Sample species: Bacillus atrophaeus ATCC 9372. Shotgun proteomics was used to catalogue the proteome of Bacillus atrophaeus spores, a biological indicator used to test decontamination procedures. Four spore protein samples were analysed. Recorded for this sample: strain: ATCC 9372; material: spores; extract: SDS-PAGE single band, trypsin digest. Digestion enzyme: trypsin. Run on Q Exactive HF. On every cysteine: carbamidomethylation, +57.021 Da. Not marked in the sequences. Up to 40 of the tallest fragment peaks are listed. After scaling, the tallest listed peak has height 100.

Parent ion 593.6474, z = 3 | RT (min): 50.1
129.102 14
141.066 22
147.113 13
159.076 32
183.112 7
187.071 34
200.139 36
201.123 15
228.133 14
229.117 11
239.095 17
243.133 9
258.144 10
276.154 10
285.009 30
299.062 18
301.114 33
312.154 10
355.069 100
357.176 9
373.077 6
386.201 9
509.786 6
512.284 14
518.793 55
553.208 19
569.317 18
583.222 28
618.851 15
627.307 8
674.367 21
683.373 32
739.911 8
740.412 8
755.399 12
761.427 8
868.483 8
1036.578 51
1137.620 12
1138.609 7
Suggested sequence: GENIEVTPALKDHVEK
Conf.: 0.99
Modifications: none
Elemental formula: C77H127N21O27
Theoretical neutral mass: 1777.9210 Da
Error: -0.4 ppm
Intensity explained: 65%
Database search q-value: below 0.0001
Order taken from the database: G1-E2, P8-A9, H13-V14
Fragment matches: 518.793 = y(9)++, 1036.578 = y(9), 200.139 = NI-CO internal, 187.071 = b(2), 301.114 = b(3), 683.373 = y(12)++, 159.076 = a(2), 674.367 = y(12)-H2O++, 569.317 = y(10)++, 201.123 = VT internal, 618.851 = y(11)++, 129.102 = y(1)-H2O, 228.133 = NI internal, 512.284 = y(4), 147.113 = y(1), 1137.620 = y(10), 755.399 = y(6), 229.117 = EV internal, 258.144 = y(2)-H2O, 276.154 = y(2), 243.133 = IE internal, 357.176 = ENI internal, 868.483 = y(7), 627.307 = y(5), 740.412 = y(13)++ isotope, 739.911 = y(13)++, 183.112 = VT-H2O internal, 509.786 = y(9)-H2O++